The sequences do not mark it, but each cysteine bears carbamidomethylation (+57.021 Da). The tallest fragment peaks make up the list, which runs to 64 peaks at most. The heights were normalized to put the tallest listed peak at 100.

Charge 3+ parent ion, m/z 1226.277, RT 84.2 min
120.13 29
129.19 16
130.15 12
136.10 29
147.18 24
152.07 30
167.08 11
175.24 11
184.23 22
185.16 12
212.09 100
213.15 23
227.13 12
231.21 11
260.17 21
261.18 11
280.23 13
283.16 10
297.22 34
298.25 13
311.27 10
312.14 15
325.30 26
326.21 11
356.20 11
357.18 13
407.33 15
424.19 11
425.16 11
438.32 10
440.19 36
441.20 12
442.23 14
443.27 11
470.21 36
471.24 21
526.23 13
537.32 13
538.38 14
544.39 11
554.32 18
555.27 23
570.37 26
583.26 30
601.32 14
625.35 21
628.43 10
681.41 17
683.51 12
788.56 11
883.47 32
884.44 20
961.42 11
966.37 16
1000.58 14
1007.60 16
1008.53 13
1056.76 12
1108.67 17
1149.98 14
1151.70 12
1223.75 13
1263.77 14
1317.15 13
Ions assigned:
147.18 → y1
260.17 → y2
407.33 → y3
570.37 → y4
683.51 → y5
1007.60 → y8
1108.67 → y9
1223.75 → y10
356.20 → b3
470.21 → b4
583.26 → b5
883.47 → b8
231.21 → a2
442.23 → a4 or b8(2+)
120.13 → imm. F
136.10 → imm. Y
884.44 → b8 isotope
1008.53 → y8 isotope
Assignment: (pyro)-QFPNIDNAYMELGTNRADAVLHDTPNILYFIK 90%
Chemical formula: C167H250N42O50S
Calculated mass: 3675.8032 Da
Intensity explained: 32%
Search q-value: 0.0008
Protein: Glutamine-binding periplasmic protein (glnH, P0AEQ5)
Position in protein: 157-188
Taxon: Escherichia coli
Observed mass: 3675.809 Da
Order taken from the database: Q1-P3, D6-A8, Y9-H22, P25-I27

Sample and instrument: The sample was taken from Escherichia coli. Clinical Escherichia coli and Klebsiella pneumoniae isolates were profiled by whole genome sequencing, broth microdilution susceptibility testing and shotgun proteomics to see which antimicrobial resistance proteins can be detected by LC-MS/MS and explain resistance to beta-lactams, aminoglycosides and fluoroquinolones. Protein abundances, including porins, were compared between resistant and susceptible isolates. Sample details: material: cell pellet; medium: Mueller-Hinton II broth; time: overnight culture. Protease: trypsin. Setup: Orbitrap Fusion Lumos, HCD. Low-resolution MS/MS; allow 0.5 m/z on fragment masses.